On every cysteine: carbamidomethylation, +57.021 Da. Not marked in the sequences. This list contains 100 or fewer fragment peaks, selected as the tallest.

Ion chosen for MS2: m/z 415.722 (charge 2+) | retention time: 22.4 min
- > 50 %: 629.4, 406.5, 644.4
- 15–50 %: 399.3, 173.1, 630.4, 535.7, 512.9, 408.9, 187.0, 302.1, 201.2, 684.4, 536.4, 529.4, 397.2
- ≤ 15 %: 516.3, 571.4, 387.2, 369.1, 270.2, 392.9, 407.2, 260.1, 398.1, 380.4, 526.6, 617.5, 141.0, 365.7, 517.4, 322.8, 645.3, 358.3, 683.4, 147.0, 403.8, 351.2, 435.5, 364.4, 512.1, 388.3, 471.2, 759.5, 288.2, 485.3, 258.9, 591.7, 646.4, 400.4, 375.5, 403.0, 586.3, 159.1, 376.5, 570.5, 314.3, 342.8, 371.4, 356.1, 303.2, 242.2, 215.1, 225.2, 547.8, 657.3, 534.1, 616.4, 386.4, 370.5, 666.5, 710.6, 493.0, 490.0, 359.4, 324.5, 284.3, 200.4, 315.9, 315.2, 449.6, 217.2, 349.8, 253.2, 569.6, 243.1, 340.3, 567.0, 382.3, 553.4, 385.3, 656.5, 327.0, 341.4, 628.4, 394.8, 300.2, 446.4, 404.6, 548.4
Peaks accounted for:
147.0,y(1)
159.1,a(2)
187.0,b(2)
260.1,y(2)
302.1,b(3)
380.4,y(6)(2+)
387.2,a(4)
397.2,b(4)-H2O
399.3,y(3)-NH3
400.4,y(3)-NH3+i
406.5,precursor-H2O(2+)
529.4,y(4)
571.4,b(5)
644.4,y(5)
645.3,y(5)+i
684.4,b(6)
Best candidate: ADDIRLQ [90%]
Theoretical neutral mass: 829.4294 Da
Explained intensity: 37%
Backbone bonds with an ion: 5 of 6
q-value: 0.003
Termini: one end was not made by the enzyme
Order taken from the database: I4-R5

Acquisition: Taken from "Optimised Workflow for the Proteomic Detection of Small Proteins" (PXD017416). The sample derives from Bacillus subtilis subsp. subtilis str. 168. The sample: strain: 168 trp+; material: cells (intracellular proteins); extract: Lys-C digest; method: LTQ Orbitrap Elite, CID. Fragmentation was carried out by CID. MS2 resolution: low (0.5 m/z tolerance).